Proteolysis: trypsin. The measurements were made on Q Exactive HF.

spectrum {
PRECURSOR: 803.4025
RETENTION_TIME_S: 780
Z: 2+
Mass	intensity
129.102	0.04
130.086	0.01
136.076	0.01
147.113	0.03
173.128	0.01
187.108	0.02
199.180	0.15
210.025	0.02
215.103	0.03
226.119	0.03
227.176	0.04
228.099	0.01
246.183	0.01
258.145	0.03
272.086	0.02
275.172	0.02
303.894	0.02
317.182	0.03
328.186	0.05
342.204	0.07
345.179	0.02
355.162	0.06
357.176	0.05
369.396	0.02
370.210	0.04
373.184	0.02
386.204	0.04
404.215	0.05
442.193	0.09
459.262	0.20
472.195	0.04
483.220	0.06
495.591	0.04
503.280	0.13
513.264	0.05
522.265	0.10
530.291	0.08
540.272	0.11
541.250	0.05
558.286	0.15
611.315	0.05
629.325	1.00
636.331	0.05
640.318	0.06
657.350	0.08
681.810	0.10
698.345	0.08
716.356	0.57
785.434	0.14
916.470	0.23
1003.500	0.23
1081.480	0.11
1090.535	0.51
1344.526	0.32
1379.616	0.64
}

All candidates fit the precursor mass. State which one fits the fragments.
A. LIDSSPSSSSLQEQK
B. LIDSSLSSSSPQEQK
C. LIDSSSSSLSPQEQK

Final answer: C, LIDSSSSSLSPQEQK. Matched b and y ions per candidate: 7 for A, 9 for B and 11 for C.

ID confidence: 99%
Ion assignments: 629.325 (y5+), 1379.616 (y13+), 716.356 (y6+), 1090.535 (y10+), 1003.500 (y9+), 916.470 (y8+), 199.180 (a2+), 681.810 (y13-NH3++), 442.193 (int(SPQE)), 698.345 (y6-H2O+), 342.204 (b3+), 355.162 (int(PQE)), 483.220 (int(PQEQ)), 611.315 (y5-H2O+), 404.215 (y3+), 386.204 (y3-H2O+), 227.176 (b2+), 129.102 (y1-H2O+), 147.113 (y1+), 226.119 (int(PQ)), 258.145 (y2-NH3+), 275.172 (y2+), 130.086 (y1-NH3+)